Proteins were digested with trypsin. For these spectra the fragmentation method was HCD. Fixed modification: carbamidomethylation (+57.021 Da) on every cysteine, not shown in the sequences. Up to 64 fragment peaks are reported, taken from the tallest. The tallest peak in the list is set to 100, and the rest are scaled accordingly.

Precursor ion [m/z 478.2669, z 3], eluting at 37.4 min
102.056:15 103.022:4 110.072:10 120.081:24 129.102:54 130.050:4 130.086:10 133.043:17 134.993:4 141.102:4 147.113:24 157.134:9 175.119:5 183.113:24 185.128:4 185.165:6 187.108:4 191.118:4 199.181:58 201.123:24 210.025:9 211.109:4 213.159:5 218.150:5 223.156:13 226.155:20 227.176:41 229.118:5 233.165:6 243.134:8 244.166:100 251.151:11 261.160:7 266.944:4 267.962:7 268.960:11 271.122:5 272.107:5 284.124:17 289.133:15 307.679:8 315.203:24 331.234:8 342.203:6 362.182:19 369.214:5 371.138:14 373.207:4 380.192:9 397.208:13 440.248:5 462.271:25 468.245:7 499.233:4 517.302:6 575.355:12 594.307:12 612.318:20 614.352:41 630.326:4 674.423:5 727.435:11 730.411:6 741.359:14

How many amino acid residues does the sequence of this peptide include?
12 residues in total.

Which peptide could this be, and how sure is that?
EVCKLEVIFAPK (99%)

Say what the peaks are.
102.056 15 a1
103.022 4 ?
110.072 10 ?
120.081 24 immonium F
129.102 54 y1-H2O
130.050 4 ?
130.086 10 y1-NH3
133.043 17 immonium C(cam)
134.993 4 ?
141.102 4 ?
147.113 24 y1
157.134 9 ?
175.119 5 ?
183.113 24 ?
185.128 4 ?
185.165 6 ?
187.108 4 ?
191.118 4 ?
199.181 58 ?
201.123 24 a2
210.025 9 ?
211.109 4 b2-H2O
213.159 5 ?
218.150 5 ?
223.156 13 ?
226.155 20 y2-H2O
227.176 41 ?
229.118 5 b2
233.165 6 ?
243.134 8 ?
244.166 100 y2
251.151 11 ?
261.160 7 ?
266.944 4 ?
267.962 7 ?
268.960 11 ?
271.122 5 ?
272.107 5 ?
284.124 17 ?
289.133 15 ?
307.679 8 ?
315.203 24 y3
331.234 8 ?
342.203 6 int. LEV
362.182 19 ?
369.214 5 ?
371.138 14 b3-H2O
373.207 4 ?
380.192 9 b6++
397.208 13 ?
440.248 5 ?
462.271 25 y4
468.245 7 ?
499.233 4 b4-H2O
517.302 6 ?
575.355 12 y5
594.307 12 ?
612.318 20 b5-H2O
614.352 41 ?
630.326 4 b5
674.423 5 y6
727.435 11 ?
730.411 6 ?
741.359 14 b6-H2O